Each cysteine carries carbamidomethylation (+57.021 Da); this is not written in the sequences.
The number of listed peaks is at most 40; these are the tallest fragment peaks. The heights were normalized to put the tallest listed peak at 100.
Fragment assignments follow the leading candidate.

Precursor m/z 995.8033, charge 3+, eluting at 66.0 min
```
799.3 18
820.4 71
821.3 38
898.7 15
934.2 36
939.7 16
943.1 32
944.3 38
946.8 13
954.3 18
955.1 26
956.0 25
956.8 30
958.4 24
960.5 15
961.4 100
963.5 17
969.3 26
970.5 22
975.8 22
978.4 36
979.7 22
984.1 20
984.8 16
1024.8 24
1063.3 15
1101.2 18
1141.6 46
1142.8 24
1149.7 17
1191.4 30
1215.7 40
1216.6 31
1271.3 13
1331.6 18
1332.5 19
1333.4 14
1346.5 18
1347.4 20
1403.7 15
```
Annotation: 820.4 = y14++; 898.7 = y15++; 1141.6 = y20++; 1346.5 = b12; 799.3 = b15++; 943.1 = b18++; 1024.8 = b19++; 934.2 = b18-H2O++
Putative IDs:
1. AADWLFSADVNRPPGSTVYTCM[Oxidation]LNQR | 0.90
Modified residues: oxidation on M22 | Elemental formula: C129H197N37O41S2 | Matched intensity: 25% | Cleavages seen: 6 of 25 | Order not fixed by the main ion series: A1-F6, S7-N11, P13-G15, S16-V18, T20-R26

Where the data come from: Sample conditions: material: liver. enzyme=trypsin. Ion dissociation was performed by CID. Fragments were measured at unit resolution, so match them within 0.5 m/z.